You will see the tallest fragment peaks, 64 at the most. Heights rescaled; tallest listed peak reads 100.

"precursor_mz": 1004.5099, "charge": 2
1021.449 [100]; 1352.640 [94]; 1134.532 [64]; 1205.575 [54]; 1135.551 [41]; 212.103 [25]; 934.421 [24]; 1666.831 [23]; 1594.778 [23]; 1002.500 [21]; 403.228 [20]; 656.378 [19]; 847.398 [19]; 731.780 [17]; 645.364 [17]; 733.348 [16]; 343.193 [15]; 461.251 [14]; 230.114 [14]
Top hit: ASALAK(gg)FALSSNSQDEVR, 0.99
Modifications: a diglycine remnant of ubiquitin on K6
Molecular formula: C84H138N26O31
Monoisotopic mass: 2007.0021 Da
Error: +1.6 ppm
Explained intensity: 81%
Bonds covered: 11 of 17
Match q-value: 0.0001
From protein: 3-hydroxy-3-methylglutaryl-coenzyme A reductase (Hmgcr, Q01237)
Species: Mus musculus
Ions assigned: b3-H2O at 212.103, b3 at 230.114, b4 at 343.193, y3 at 403.228, internal AK(gg)F at 461.251, b6 at 656.378, y6 at 733.348, y7 at 847.398, y8 at 934.421, y9 at 1021.449, y10 at 1134.532, y11 at 1205.575, y12 at 1352.640, y13 at 1594.778

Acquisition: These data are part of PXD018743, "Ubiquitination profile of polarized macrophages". Sample species: Mus musculus. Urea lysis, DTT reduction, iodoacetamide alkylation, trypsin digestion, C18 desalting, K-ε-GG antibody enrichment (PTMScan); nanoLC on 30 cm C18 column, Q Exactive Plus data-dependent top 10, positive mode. Sample conditions: material: macrophages; treatment: interleukin-4; extract: K-ε-GG ubiquitin remnant peptide enrichment. Digestion protease: trypsin. MS2 fragmentation method: HCD.